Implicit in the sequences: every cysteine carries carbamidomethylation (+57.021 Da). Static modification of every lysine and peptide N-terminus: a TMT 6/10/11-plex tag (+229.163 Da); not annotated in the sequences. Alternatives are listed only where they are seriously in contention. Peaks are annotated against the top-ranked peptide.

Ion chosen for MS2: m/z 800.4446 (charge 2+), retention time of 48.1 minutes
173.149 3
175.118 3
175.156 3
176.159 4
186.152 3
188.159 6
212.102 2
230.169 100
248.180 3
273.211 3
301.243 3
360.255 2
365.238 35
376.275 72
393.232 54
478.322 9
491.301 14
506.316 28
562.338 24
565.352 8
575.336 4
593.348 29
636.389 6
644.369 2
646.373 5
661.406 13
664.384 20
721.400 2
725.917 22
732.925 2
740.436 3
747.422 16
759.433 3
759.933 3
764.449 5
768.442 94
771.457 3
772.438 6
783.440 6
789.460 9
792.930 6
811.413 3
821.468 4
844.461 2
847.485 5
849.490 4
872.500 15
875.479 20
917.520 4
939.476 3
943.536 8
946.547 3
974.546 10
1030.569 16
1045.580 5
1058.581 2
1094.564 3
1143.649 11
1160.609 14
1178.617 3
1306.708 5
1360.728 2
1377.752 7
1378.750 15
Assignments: 230.169 whole tag | 365.238 a1+ | 376.275 y1+ | 393.232 b1+ | 478.322 a2+ | 491.301 y2+ | 506.316 b2+ | 562.338 y3+ | 565.352 a3+ | 575.336 b3-H2O+ | 593.348 b3+ | 636.389 a4+ | 646.373 b4-H2O+ | 661.406 y4+ | 664.384 b4+ | 747.422 b5-CH4SO+ | 768.442 p-CH4SO++ | 771.457 y5-H2O+ | 772.438 y5-NH3+ | 789.460 y5+ | 811.413 b5+ | 872.500 y6-CH4SO+ | 875.479 b6-CH4SO+ | 939.476 b6+ | 943.536 y7-CH4SO+ | 974.546 b7-CH4SO+ | 1030.569 y8-CH4SO+ | 1045.580 b8-CH4SO+ | 1094.564 y8+ | 1143.649 y9-CH4SO+ | 1160.609 b9-CH4SO+
Possible sequences:
1. YLSAM[+15.9949]QVADK, 99%
Mods: oxidation on M5 | Formula: C65[13C]8H120N14[15N]2O21S | Calculated monoisotopic mass: 1598.8744 Da | Bond coverage: 9 of 9 | Source protein: Beta-catenin-like protein 1 (Ctnnbl1, Q9CWL8) | Taxon: Mus musculus | Neutral mass: 1598.875 Da | Order not shown by the fragments: none

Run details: Species in the dataset: Homo sapiens and Mus musculus. Recorded for this sample: method: TMT isobaric labelling, high pH reversed-phase fractionation, nanoLC-MS/MS DDA; fraction: fraction 3. Digestion: trypsin. These are HCD spectra.